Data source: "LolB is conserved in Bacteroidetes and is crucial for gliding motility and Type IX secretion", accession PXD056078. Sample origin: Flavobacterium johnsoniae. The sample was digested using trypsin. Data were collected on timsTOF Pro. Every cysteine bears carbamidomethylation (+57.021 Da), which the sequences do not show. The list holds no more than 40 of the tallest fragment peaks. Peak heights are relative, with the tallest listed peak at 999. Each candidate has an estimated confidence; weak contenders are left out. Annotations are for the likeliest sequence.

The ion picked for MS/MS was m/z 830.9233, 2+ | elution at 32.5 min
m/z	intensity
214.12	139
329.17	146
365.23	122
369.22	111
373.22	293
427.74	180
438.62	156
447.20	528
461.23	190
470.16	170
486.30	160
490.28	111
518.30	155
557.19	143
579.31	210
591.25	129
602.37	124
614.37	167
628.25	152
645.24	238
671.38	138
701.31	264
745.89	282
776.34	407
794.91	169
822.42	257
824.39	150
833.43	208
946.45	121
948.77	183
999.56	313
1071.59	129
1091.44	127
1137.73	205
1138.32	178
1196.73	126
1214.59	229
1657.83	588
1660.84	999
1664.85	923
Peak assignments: 373.22 is y3 +TPR, 486.30 is y4 +I, 614.37 is y6 +GA, 671.38 is y7 +G, 999.56 is y11, 579.31 is y13^2+ +SA, 447.20 is b4, 591.25 is b6 +GS, 776.34 is b9 +AGG, 701.31 is b8-H2O, 822.42 is p-NH3^2+, 1660.84 is p
Suggested sequence: GNQFGSAGGTLGGAITPR - 99%
Mass error: -0.5 ppm | Matched intensity: 40% | Protein: SusC-like TonB-dependent receptor (Fjoh_4095, A5FCH0) | Residues: 728-745 | Protein's organism: Flavobacterium johnsoniae | Observed mass: 1659.832 Da